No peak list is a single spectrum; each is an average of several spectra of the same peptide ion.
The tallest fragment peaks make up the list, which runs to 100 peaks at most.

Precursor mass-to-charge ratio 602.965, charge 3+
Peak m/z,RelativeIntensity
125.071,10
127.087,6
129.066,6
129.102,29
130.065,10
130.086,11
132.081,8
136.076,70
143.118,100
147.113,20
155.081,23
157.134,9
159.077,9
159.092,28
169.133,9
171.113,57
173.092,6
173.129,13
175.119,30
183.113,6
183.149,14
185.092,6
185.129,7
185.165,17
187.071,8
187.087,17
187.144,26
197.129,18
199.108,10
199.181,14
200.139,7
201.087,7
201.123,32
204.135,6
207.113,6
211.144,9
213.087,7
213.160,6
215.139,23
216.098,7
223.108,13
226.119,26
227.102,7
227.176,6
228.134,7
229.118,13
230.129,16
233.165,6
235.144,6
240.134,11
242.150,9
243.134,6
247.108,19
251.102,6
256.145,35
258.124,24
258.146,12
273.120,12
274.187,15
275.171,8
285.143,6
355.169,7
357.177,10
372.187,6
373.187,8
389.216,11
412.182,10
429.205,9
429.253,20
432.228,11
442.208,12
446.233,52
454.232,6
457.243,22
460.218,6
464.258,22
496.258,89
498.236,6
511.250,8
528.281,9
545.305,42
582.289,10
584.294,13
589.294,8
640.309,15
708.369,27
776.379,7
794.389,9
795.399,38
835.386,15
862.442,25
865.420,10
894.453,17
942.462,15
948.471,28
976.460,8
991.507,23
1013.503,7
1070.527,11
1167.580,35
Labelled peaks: y1 147.113; y2 275.171; y3 389.216; y4 446.233; y5 545.305; y6 708.369; y7 795.399; y8 942.462; y9 1013.503; y10 1070.527; y11 1167.580; y11²⁺ 584.294; b2 171.113; b3 242.150; b4 357.177; b5 454.232; b6 640.309; b8 794.389; b9 865.420; y1-H2O 129.102; y1-NH3 130.086; y2-NH3 258.146; y3-NH3 372.187; y4-NH3 429.205; y5-NH3 528.281; b8-H2O 776.379; a2 143.118; int PGA 226.119; int PGAF 373.187; int PGAFS 460.218; immonium Y 136.076; immonium W 159.092
Leading candidate: AVADPWPGAFSYVGNQK (confidence 99%)
Modified residues: none
Calculated mass: 1805.8737 Da
Share of listed intensity explained: 43%
Protein match: Bifunctional polymyxin resistance protein ArnA (arnA, P77398)
Organism: Escherichia coli
Order not shown by the fragments: A1-V2

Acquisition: The sample originates from Escherichia coli. Fragmentation: HCD.